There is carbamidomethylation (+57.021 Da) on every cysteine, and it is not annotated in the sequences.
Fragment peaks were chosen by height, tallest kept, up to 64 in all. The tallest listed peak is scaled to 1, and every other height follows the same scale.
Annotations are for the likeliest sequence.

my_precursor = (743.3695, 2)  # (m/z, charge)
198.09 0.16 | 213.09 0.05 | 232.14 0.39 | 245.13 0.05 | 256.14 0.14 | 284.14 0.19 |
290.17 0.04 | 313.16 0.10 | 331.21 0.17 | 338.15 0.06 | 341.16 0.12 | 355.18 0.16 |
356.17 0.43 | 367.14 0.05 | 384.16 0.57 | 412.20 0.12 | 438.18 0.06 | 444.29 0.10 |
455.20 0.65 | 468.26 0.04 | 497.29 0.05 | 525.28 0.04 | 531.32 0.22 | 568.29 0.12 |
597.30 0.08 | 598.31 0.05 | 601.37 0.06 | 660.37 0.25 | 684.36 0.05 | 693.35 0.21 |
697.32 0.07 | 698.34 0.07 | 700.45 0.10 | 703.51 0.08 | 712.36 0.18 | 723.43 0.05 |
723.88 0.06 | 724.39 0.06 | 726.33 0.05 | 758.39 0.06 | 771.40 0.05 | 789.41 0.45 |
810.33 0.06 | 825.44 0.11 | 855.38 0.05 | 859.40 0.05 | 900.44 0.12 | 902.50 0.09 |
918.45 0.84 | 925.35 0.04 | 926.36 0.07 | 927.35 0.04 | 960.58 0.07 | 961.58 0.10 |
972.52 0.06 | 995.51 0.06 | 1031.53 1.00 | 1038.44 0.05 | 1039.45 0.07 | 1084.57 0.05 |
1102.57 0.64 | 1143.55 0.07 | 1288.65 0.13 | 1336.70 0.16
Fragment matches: 232.14 is y(2) +GR | 331.21 is y(3) +V | 444.29 is y(4) +L | 531.32 is y(5) +S | 660.37 is y(6) +E | 789.41 is y(7) +E | 918.45 is y(8) +E | 1031.53 is y(9) +L | 1102.57 is y(10) +A | 1288.65 is y(11) +W | 693.35 is y(12)²⁺ +P | 198.09 is b(2) +(+43.01)-GP | 384.16 is b(3) +W | 455.20 is b(4) +A | 568.29 is b(5) +L | 697.32 is b(6) +E | 771.40 is y(7)-H2O | 900.44 is y(8)-H2O | 1084.57 is y(10)-H2O | 684.36 is y(12)-H2O²⁺ | 356.17 is a(3) | 256.14 is internal-PW-CO | 284.14 is internal-PW | 355.18 is internal-PWA | 468.26 is internal-PWAL | 597.30 is internal-PWALE
Peptide call: (+43.01)-GPWALEEESLVGR
Assignment confidence: 0.99
Lower-ranked matches: n/a
Modifications: carbamylation on the N-terminus
Molecular formula: C65H100N18O22
Precursor mass error: -1.0 ppm
Matched intensity: 73%
Backbone bonds with an ion: 11 of 12
Species: Homo sapiens
Residues whose order the peaks leave open: G12-R13

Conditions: Sample origin: Homo sapiens. Recorded for this sample: strain: BT-474; material: cultured breast cancer cells; extract: full proteome, hydrophilic strong anion exchange fractionation; fraction: 19. Peptides were generated by digestion with trypsin. MS/MS fragmentation: HCD.